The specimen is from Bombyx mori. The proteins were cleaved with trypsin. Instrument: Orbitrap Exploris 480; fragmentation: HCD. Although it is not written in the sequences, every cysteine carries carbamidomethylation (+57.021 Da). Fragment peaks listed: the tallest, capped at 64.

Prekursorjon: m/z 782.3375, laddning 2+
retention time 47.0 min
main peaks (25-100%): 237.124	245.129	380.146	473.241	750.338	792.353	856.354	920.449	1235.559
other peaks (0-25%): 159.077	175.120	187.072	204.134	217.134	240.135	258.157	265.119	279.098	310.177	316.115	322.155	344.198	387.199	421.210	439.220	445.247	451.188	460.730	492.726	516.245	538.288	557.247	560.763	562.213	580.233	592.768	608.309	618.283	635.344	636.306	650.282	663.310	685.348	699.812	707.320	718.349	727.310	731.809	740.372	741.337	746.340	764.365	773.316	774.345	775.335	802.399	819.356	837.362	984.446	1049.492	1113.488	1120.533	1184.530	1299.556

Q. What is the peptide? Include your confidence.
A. TYDAEKEFEEM[Oxidation]R
Match probability: 99%

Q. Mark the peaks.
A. 175.12: y1+, 237.12: a2+, 258.16: y2-CH4SO+, 265.12: b2+, 316.12: int(DAE), 322.16: y2+, 380.15: b3+, 387.20: y3-CH4SO+, 451.19: b4+, 492.73: b8++, 516.25: y4-CH4SO+, 557.25: b9++, 562.21: b5-H2O+, 592.77: y9++, 618.28: y10-CH4SO++, 650.28: y10++, 663.31: y5-CH4SO+, 699.81: y11-CH4SO++, 727.31: y5+, 731.81: y11++, 750.34: precursor-CH4SO++, 792.35: y6-CH4SO+, 819.36: b7-H2O+, 837.36: b7+, 856.35: y6+, 920.45: y7-CH4SO+, 1049.49: y8-CH4SO+, 1120.53: y9-CH4SO+, 1184.53: y9+, 1235.56: y10-CH4SO+, 1299.56: y10+

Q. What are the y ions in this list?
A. y1, y2, y5, y6, y9, y10 and y11.

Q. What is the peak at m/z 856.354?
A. The peak at m/z 856.354 comes from y6+, that is, the last 6 residues (EFEEMR), charge 1+.